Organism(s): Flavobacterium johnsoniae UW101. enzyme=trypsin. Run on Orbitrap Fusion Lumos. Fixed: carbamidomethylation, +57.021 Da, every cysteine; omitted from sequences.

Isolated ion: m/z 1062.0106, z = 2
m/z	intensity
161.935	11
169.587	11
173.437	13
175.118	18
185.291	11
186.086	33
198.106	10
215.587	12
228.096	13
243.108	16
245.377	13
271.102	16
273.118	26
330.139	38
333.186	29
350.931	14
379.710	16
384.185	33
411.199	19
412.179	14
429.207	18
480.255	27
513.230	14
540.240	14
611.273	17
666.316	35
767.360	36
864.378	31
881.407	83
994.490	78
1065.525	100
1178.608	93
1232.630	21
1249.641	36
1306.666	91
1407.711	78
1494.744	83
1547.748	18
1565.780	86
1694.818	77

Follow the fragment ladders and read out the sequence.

The uncharged mass of the precursor at m/z 1062.0106 (2+) is 2122.007 Da.

y fragments, read from the C-terminus, starting with one water and one proton (19.018):
y1 175.118: +156.100 = R
y3 333.186: +158.068 = a gap that could be A + S, or G + T
y4 480.255: +147.069 = F
y 666.316: +186.061 = a gap that could be W, or A + D, or E + G
y 767.360: +101.044 = T
y 881.407: +114.047 = N
y 994.490: +113.083 = L/I
y 1065.525: +71.035 = A
y 1178.608: +113.083 = L/I
y 1249.641: +71.033 = A
y 1306.666: +57.025 = G
y 1407.711: +101.045 = T
y 1494.744: +87.033 = S
y 1565.780: +71.036 = A
y 1694.818: +129.038 = E
Subtract the last y ion from the whole peptide (MH+): 428.20 = a gap, left open

b ladder, read from the N-terminal end, beginning with a proton (1.007):
b 273.118: +272.111 = a gap, left open
b 330.139: +57.021 = G
b 429.207: +99.068 = V

These steps get as far as [gap 272.111]GVEASTGALALNT[gap 186.061]F[gap 158.068]R, leaving the gaps open. Read L as L or I.

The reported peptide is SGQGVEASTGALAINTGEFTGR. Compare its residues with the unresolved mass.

The gap of 272.111 is SGQ, calculated 272.112.
The gap of 186.061 is GE, calculated 186.064.
The gap of 158.068 is TG, calculated 158.069.
The whole peptide comes to 2122.029 Da, against 2122.007 measured.

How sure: 99%
Peaks accounted for: y_10 (1065.53), y_11 (1178.61), y_13 (1306.67), y_16 (1565.78), y_8 (881.41), y_15 (1494.74), y_9 (994.49), y_14 (1407.71), y_17 (1694.82), b_4 (330.14), y_7 (767.36), y_12 (1249.64), y_6 (666.32), int(GQ) (186.09), y_8-NH3 (864.38), y_3 (333.19), y_4 (480.26), b_3 (273.12), b_5-H2O (411.20), b_5 (429.21), y_1 (175.12), b_7-H2O (611.27), int(GQG) (243.11), b_6-H2O (540.24), b_5-NH3 (412.18)